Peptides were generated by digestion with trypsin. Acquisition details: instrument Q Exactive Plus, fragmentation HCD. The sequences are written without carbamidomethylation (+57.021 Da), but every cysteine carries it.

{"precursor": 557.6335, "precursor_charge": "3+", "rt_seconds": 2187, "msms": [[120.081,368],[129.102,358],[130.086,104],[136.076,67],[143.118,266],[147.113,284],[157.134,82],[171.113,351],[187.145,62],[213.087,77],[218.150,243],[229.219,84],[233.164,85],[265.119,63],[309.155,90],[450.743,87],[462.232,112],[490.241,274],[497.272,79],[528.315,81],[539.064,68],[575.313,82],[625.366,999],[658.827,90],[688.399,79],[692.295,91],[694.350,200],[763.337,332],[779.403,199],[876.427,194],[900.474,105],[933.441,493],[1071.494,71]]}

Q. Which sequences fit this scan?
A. LGLASDFRADPPNVAK
Match probability: 0.99

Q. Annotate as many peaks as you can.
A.
- 625.366: y6
- 120.081: imm. F
- 129.102: y1-H2O
- 171.113: b2
- 147.113: y1
- 490.241: internal DFRA
- 143.118: a2
- 218.150: y2
- 694.350: y13^2
- 779.403: y15^2
- 130.086: y1-NH3
- 658.827: y12^2
- 309.155: internal PPN
- 528.315: y5
- 213.087: internal DP
Further peaks fit a co-eluting peptide: LTPDLLTGER (2+, m/z 557.81): y4 462.232, y5 575.313, y6 688.399, y8 900.474